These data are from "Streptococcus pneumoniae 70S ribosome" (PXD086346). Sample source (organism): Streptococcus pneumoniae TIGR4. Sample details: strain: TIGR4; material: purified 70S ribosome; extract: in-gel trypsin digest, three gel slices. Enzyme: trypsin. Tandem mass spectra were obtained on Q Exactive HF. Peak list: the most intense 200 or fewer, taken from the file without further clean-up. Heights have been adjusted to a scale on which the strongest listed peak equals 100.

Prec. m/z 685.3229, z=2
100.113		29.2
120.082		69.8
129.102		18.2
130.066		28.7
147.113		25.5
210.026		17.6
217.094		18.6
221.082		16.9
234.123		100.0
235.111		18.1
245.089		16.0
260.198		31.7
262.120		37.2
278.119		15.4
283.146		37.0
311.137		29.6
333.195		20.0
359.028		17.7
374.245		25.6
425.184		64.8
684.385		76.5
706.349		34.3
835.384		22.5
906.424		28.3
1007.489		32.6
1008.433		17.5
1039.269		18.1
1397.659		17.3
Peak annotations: y1 +K 147.11, y2 +W 333.20, y7 706.35, y8 +E 835.38, y9 +A 906.42, y10 +T 1007.49, b2 +NF 262.12, y1-18 129.10, b2-17 245.09, a2 234.12, imm(F) 120.08
Suggested sequence: NFTTAEGGSATWK - very high
Error: +0.2 ppm; Intensity explained: 46%; Cleavages seen: 7 of 12; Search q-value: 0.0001; Source protein: Capsular polysaccharide biosynthesis protein (SP_1837, A0A0H2URM1); Location: 200-212; Protein's organism: Streptococcus pneumoniae; Measured neutral mass: 1368.631 Da